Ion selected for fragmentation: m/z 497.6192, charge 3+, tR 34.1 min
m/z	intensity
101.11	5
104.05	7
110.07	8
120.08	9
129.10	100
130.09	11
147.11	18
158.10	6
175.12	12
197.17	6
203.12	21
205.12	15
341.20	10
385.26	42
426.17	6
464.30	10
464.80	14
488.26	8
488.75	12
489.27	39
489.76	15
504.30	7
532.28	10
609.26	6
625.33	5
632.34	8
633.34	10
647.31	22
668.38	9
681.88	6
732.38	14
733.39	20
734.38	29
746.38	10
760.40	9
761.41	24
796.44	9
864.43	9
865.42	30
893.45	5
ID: KIIDKFVN[Deamidated]GEQAK
Confidence: 99%
Calculated mass: 1489.8140 Da; Mass error: +14.6 ppm; Matched intensity: 33%; Bond coverage: 7 of 12; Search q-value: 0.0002; Source protein: Endolytic murein transglycosylase (mltG, A0A1D2LB22); Residues: 104-116; Protein's organism: Brochothrix thermosphacta; Observed mass: 1489.836 Da
Annotation:
101.11 a1
120.08 imm(F)
129.10 y1-H2O
130.09 y1-NH3
147.11 y1
532.28 y5
625.33 y11²⁺
647.31 y6
681.88 y12²⁺
746.38 y7
893.45 y8

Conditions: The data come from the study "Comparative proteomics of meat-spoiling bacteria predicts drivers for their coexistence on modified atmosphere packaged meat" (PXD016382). The enzyme used for digestion was trypsin. Fragmentation: HCD; instrument: Q Exactive HF-X.